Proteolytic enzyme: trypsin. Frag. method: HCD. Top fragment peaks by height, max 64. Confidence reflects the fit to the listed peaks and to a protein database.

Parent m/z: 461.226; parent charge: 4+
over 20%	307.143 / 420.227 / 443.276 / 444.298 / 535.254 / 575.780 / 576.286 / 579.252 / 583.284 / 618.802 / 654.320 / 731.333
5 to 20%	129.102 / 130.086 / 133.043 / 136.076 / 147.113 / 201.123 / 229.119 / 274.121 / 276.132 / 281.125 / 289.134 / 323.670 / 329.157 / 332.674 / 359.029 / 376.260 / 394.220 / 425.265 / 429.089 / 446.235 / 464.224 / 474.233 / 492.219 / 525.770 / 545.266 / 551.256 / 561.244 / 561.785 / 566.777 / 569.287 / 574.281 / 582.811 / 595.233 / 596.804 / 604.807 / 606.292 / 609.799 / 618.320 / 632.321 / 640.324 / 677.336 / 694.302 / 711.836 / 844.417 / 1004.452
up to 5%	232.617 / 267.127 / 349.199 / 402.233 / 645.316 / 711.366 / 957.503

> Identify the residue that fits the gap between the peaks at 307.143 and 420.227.
The match is leucine or isoleucine (L/I): gap 113.084, residue mass 113.084.

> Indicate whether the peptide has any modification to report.
Yes - deamidation on N1 and carbamidomethylation on C15.

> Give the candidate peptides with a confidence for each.
N[Deamidated]GRYSISRTEAADLC[Carbamidomethyl]K
ID confidence: very strong

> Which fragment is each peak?
129.102 y_1-H2O, 130.086 y_1-NH3, 133.043 Imm-C(cam), 136.076 Imm-Y, 147.113 y_1, 201.123 internal SI, 229.119 internal DL, 274.121 internal LC[Carbamidomethyl], 281.125 b_5-H2O++, 289.134 y_2-H2O, 307.143 y_2, 329.157 b_3, 420.227 y_3, 464.224 a_4, 474.233 internal SRTE, 492.219 b_4, 535.254 y_4, 551.256 a_5, 561.244 b_5-H2O, 566.777 y_10-H2O++, 574.281 b_10-H2O++, 575.780 y_10++, 576.286 y_15+++, 579.252 b_5, 583.284 b_10++, 606.292 y_5, 609.799 b_11-H2O++, 618.802 b_11++, 632.321 y_11++, 645.316 b_12-H2O++, 654.320 b_12++, 711.836 b_13++

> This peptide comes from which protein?
CD44 antigen (CD44, P16070), residues 39 to 54.

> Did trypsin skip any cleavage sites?
2 missed, following R3 and R8.

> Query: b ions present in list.
b3, b4, b5, b10, b11, b12 and b13.